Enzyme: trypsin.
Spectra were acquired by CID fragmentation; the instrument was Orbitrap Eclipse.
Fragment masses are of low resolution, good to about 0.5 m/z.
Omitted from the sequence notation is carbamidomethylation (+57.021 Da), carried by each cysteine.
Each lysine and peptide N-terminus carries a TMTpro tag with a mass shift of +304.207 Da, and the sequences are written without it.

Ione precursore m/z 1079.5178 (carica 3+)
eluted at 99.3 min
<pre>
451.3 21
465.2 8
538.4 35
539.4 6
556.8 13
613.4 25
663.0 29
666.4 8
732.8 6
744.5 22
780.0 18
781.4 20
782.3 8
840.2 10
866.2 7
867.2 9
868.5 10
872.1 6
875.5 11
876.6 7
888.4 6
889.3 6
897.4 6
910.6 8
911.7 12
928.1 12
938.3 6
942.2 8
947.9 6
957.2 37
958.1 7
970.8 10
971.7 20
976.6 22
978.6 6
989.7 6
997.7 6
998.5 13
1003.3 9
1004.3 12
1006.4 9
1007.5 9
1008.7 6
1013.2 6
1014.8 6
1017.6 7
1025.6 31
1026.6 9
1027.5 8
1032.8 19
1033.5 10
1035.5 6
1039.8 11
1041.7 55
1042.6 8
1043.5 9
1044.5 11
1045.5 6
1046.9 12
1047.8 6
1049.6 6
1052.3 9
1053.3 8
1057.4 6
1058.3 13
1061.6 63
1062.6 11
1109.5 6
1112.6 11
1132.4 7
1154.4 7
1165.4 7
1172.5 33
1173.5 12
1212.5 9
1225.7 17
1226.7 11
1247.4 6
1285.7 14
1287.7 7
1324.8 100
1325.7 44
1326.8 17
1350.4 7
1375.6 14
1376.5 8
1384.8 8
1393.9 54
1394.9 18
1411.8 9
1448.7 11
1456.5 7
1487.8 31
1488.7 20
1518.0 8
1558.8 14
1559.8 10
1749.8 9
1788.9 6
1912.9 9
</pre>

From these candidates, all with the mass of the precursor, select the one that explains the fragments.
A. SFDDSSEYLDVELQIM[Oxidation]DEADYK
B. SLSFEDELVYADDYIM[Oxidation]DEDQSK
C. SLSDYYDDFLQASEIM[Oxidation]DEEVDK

Option B.

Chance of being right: 0.99
Marked peaks: {"b9": 1324.8, "b21++": 1393.9, "b9 M+1": 1325.7, "y13++": 957.2, "y2": 538.4, "y7": 1172.5, "b10": 1487.8, "y6": 1025.6, "b9++": 663.0, "b8++": 613.4, "b10++": 744.5, "b14++": 976.6, "y1": 451.3, "y4": 781.4, "b10 M+1": 1488.7, "b11++": 780.0, "b8": 1225.7, "b11": 1558.8, "y8": 1285.7, "b7++": 556.8, "y7 M+1": 1173.5, "b8 M+1": 1226.7, "b7": 1112.6, "y9": 1448.7, "y12++": 875.5, "b5": 868.5, "y11++": 840.2, "b11 M+1": 1559.8, "y14++": 1006.4, "y6 M+1": 1026.6, "y13": 1912.9, "y12": 1749.8, "y5": 910.6, "b21-H2O++": 1384.8, "y3": 666.4, "b13": 1788.9, "y2 M+1": 539.4, "y13-H2O++": 947.9, "y14-H2O++": 997.7}